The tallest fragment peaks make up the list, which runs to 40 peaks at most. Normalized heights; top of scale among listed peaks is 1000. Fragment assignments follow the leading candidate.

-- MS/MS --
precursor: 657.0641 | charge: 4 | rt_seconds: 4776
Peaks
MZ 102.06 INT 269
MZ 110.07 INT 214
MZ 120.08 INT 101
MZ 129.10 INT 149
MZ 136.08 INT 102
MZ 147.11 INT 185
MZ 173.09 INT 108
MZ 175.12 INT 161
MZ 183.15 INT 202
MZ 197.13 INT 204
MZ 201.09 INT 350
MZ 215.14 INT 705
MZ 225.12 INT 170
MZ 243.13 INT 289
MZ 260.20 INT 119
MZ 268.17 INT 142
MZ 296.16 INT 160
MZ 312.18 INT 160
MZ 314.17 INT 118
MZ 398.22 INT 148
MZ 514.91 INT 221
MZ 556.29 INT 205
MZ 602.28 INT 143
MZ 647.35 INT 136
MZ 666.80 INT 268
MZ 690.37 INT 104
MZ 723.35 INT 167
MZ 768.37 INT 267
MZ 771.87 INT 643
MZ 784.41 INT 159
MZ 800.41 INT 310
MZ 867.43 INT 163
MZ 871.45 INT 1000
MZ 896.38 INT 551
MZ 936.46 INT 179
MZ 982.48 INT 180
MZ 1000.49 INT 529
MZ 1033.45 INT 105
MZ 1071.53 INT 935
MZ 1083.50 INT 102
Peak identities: 175.12 (y1 +R) | 312.18 (y2 +H) | 896.38 (y7) | 1033.45 (y8 +H) | 602.28 (y10^2 +GL) | 666.80 (y11^2 +E) | 723.35 (y12^2 +I) | 771.87 (y13^2 +P) | 514.91 (y13^3) | 398.22 (b3 +FLH) | 556.29 (b5 +AS) | 768.37 (b7 +PD) | 867.43 (b8 +V) | 1083.50 (b10 +SE) | 936.46 (b9-H2O) | 647.35 (int(PIEGLH)) | 102.06 (immonium E) | 110.07 (immonium H) | 120.08 (immonium F)
Candidates:
1. FLHASPDVSEPIEGLHPNEDEHR: 99%
Modified residues: none
Error: +0.7 ppm
Bond coverage: 12 of 22
Source protein: Platelet glycoprotein 4 (Cd36, Q08857)
Location: 346-368
Neutral mass: 2624.227 Da
Residues the ladder does not order: F1-H3, A4-S5, P6-D7, S9-E10, G14-L15, P17-E21

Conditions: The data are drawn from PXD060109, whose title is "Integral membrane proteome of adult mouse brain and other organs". Origin (species): Mus musculus. Experimental condition: genotype: wild type; material: heart; extract: integral membrane fraction (carbonate-extracted); time: adult. Proteolysis: trypsin.